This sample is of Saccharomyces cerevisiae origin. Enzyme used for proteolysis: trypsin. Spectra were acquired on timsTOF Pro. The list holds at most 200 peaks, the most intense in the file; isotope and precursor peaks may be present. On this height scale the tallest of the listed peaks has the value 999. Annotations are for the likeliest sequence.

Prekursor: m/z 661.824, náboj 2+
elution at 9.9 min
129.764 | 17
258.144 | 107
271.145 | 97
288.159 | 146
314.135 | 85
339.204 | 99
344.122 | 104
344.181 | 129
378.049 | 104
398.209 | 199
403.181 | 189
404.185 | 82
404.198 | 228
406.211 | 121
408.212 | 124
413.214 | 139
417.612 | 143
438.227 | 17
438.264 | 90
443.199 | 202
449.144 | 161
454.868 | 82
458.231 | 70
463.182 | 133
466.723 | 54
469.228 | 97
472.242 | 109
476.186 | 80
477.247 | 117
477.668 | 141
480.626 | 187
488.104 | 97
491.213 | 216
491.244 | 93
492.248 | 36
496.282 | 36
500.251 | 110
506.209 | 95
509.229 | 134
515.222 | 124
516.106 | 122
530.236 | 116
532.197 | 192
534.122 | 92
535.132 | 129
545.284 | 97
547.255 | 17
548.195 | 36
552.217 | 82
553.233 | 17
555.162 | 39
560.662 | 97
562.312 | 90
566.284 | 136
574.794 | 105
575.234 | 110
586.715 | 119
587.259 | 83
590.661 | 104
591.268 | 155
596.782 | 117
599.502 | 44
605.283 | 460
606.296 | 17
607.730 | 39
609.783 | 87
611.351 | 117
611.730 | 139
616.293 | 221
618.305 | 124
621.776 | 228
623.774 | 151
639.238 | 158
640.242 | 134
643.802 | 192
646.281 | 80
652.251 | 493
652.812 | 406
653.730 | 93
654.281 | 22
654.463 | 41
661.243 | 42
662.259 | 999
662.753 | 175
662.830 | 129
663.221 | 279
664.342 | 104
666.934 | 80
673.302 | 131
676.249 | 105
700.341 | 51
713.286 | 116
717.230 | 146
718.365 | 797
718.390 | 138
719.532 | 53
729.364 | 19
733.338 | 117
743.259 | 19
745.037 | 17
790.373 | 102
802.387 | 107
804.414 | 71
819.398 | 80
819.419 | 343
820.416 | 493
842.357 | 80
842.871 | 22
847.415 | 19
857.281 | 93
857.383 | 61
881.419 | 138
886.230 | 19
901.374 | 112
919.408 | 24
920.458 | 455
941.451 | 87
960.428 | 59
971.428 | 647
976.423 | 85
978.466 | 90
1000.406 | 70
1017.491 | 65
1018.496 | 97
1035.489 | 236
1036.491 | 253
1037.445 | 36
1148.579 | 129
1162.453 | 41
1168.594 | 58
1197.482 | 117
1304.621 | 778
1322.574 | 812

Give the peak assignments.
ion	m/z
y4	491.244
y7	819.419
y8	920.458
y9	1035.489
y10	1148.579
y10++	574.794
y11++	618.305
b3	288.159
b4	403.181
b6	605.283
b7	718.365
y2-NH3	258.144
y7-NH3	802.387
y9-H2O	1017.491
y10-NH3++	566.284
y11-NH3++	609.783
b6-H2O	587.259
b7-H2O	700.341
precursor-H2O++	652.812
b4 isotope	404.185
y4 isotope	492.248
y9 isotope	1036.491

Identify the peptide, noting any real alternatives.
SSIDTTINDTQK (0.99)

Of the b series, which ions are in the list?
b3, b4, b6 and b7.